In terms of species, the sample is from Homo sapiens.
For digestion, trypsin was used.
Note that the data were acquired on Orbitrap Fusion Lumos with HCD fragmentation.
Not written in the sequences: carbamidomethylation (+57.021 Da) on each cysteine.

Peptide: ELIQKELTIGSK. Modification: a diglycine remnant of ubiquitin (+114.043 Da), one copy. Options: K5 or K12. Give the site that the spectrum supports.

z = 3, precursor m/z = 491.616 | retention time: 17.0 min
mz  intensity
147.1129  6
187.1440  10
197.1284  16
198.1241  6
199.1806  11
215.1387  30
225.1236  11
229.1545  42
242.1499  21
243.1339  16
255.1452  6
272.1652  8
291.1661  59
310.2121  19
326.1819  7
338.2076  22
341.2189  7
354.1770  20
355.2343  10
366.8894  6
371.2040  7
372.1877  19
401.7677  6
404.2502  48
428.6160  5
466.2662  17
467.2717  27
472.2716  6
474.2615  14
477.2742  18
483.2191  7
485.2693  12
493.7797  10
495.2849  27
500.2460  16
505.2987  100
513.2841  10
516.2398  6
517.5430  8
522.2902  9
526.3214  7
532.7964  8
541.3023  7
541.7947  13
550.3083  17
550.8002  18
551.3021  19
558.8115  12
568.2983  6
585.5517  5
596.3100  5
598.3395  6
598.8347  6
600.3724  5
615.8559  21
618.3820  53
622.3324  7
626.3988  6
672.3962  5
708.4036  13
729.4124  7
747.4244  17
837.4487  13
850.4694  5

Take y3 at 291.1661, y5 at 505.2987 and y6 at 618.3820: this evidence fits K5 and not K12. K5 is the site: ELIQK(gg)ELTIGSK.

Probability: 99%
Assignments: 147.1129 -> y1 | 215.1387 -> a2 | 225.1236 -> b2-H2O | 242.1499 -> IQ internal | 243.1339 -> b2 | 291.1661 -> y3 | 338.2076 -> b3-H2O | 354.1770 -> K(gg)E-H2O internal | 355.2343 -> LIQ internal | 371.2040 -> QK(gg) internal | 372.1877 -> K(gg)E internal | 404.2502 -> y4 | 466.2662 -> b4-H2O | 485.2693 -> K(gg)EL internal | 495.2849 -> y8++ | 500.2460 -> QK(gg)E internal | 505.2987 -> y5 | 550.3083 -> y9-H2O++ | 550.8002 -> y9-NH3++ | 551.3021 -> y9-NH3++ isotope | 600.3724 -> y6-H2O | 615.8559 -> y10++ | 618.3820 -> y6 | 672.3962 -> y11++ | 708.4036 -> b5-H2O | 729.4124 -> y7-H2O | 747.4244 -> y7 | 837.4487 -> b6-H2O